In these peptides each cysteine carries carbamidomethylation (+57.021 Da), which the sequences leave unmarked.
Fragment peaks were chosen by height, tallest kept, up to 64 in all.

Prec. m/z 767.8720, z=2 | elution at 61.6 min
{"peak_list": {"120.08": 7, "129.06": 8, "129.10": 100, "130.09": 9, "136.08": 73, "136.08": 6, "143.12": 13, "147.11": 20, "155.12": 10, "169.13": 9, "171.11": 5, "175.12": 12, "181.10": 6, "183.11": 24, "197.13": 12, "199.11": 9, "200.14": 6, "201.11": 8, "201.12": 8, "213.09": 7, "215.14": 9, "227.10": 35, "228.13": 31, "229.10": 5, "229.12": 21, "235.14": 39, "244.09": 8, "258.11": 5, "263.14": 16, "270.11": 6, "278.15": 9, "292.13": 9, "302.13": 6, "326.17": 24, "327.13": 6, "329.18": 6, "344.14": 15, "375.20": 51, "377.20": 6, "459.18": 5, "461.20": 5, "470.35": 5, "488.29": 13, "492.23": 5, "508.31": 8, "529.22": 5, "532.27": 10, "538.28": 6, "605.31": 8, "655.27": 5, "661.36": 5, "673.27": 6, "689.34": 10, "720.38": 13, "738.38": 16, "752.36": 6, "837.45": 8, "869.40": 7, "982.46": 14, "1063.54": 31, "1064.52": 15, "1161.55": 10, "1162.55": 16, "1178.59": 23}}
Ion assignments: 147.11 is y1+ +K; 278.15 is y2+ +M; 375.20 is y3+ +P; 488.29 is y4+ +L; 738.38 is y6+ +SY; 837.45 is y7+ +V; 1063.54 is y9+ +PE; 532.27 is y9++; 129.06 is b2+ +GA; 228.13 is b3+ +V; 129.10 is y1-H2O+; 130.09 is y1-NH3+; 1161.55 is y10-NH3+; 200.14 is a3+; 326.17 is internal-PEV; 344.14 is internal-VED; 689.34 is internal-PEVSYL; 136.08 is immonium Y
Proposed peptides:
- GAVEDPEVSYLPMK [very high, 99%]
Mods: none
Molecular formula: C68H107N15O23S
Monoisotopic mass: 1533.7385 Da
Precursor mass error: -5.9 ppm
Explained intensity: 48%
Species: Nitrospira moscoviensis
Neutral mass: 1533.729 Da
Order taken from the database: G1-A2, E4-D5, P6-E7, S9-Y10

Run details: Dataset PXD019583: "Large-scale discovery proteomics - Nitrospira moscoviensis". Sampled organism(s): Nitrospira moscoviensis. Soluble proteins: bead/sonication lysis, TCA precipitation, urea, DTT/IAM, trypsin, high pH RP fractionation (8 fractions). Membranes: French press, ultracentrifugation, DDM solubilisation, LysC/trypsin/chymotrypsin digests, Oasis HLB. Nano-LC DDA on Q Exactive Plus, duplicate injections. The sample: run type: fraction series; strain: M-1; genome: NZ_CP011801.1; material: cells; medium: NOB mineral salts medium with nitrite; setting: membrane bioreactor, steady state; extract: soluble protein fraction, high pH reversed-phase fractionated; fraction: high pH fraction 3. The sample was digested using trypsin.